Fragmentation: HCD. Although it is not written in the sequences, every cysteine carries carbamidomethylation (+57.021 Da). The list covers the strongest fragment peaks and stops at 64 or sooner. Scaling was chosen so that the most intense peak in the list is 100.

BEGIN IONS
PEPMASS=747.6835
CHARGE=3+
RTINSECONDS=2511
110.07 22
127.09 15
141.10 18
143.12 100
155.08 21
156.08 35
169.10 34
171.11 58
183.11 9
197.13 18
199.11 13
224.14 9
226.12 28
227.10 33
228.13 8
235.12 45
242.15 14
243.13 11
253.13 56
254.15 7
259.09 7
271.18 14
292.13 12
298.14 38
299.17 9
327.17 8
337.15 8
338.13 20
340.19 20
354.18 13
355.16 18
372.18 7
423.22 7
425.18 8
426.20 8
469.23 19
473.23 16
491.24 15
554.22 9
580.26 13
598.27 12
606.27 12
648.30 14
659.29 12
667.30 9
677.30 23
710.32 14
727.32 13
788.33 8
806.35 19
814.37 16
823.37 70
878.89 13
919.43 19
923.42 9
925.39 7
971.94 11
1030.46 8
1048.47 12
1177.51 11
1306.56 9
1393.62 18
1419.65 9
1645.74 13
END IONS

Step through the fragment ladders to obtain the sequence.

Precursor: m/z 747.6835; charge: 3+; neutral mass: 2240.029 Da.

y ladder, read from the C-terminal end, beginning with water plus a proton (19.018):
y1 156.08: +137.06 = H
y2 253.13: +97.05 = P
y3 354.18: +101.05 = T
y4 491.24: +137.06 = H
y5 606.27: +115.03 = D
y6 677.30: +71.03 = A
y7 806.35: +129.05 = E
y8 919.43: +113.08 = L/I
y9 1048.47: +129.04 = E
y10 1177.51: +129.04 = E
y11 1306.56: +129.05 = E
y12 1419.65: +113.09 = L/I
y14 1645.74: +226.09 = a gap, perhaps E + P
MH+ exceeds the last y ion by 595.30, corresponding to residues left unassigned

b series, read from the N-terminus, starting from a proton (1.007):
b2 171.11: +170.10 = a gap, perhaps A + V, or G + L/I
b3 242.15: +71.04 = A
b4 299.17: +57.02 = G

The complement of y 1645.74 lies 297.13 from b 299.17: residues left unassigned

These singly charged ions give only part of the sequence: [170.10 Da]AG[297.13 Da][226.09 Da]LEEELEADHTPH. Each L may be isoleucine.

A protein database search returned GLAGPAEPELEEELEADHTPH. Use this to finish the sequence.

170.10 Da is GL, whose residues add up to 170.106.
297.13 Da is PAE, whose residues add up to 297.132.
226.09 Da is PE, whose residues add up to 226.095.
The peptide's calculated mass is 2240.023 Da.

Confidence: 99%
Peak identities:
ion	m/z
y1	156.08
y2	253.13
y3	354.18
y4	491.24
y5	606.27
y6	677.30
y7	806.35
y8	919.43
y9	1048.47
y10	1177.51
y11	1306.56
y12	1419.65
y12++	710.32
y14	1645.74
y14++	823.37
y16++	923.42
y17++	971.94
y18+++	667.30
b2	171.11
b3	242.15
b4	299.17
y2-H2O	235.12
y4-H2O	473.23
y6-H2O	659.29
y7-H2O	788.33
y9-H2O	1030.46
y10-H2O++	580.26
y14-H2O++	814.37
y15-H2O++	878.89
b3-H2O	224.14
a2	143.12
a4	271.18
internal GP-CO	127.09
internal PA-CO	141.10
internal GP	155.08
internal PA	169.10
internal TP	199.11
internal AGP	226.12
internal EP	227.10
internal EL	243.13
internal EE	259.09
internal PAE	298.14
internal PEL	340.19
internal GPAE	355.16
internal ELE	372.18
internal ADHT	425.18
internal EPEL	469.23
internal PELEE	598.27
internal PELEEE	727.32
immonium H	110.07